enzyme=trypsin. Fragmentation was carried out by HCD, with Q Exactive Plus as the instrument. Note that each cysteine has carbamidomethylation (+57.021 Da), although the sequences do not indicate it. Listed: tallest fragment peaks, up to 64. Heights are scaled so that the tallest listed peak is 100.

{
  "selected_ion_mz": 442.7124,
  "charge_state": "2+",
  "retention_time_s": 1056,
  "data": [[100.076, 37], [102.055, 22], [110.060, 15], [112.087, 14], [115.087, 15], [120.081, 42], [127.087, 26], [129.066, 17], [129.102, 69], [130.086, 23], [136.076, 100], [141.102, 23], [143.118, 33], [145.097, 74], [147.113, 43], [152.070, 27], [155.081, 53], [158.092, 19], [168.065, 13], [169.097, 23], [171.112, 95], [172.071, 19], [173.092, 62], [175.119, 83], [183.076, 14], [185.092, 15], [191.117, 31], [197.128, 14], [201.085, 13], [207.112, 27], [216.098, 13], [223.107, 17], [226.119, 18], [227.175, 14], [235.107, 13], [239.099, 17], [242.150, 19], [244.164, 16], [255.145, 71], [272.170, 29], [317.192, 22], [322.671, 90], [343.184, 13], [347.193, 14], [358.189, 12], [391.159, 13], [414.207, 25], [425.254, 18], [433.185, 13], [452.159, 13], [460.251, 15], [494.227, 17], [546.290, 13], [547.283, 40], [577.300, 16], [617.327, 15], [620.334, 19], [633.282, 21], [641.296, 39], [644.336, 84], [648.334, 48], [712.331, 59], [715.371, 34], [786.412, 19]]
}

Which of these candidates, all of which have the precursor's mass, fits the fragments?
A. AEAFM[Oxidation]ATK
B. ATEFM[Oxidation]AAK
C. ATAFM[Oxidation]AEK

Option C.

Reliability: confident
Labelled peaks: imm E 102.055 | imm F 120.081 | y1-H2O 129.102 | y1-NH3 130.086 | a2 145.097 | y1 147.113 | b2-H2O 155.081 | b2 173.092 | b3-H2O 226.119 | y3 347.193 | y4 494.227 | y5-CH4SO 577.300 | y5 641.296 | y6-CH4SO 648.334 | y6 712.331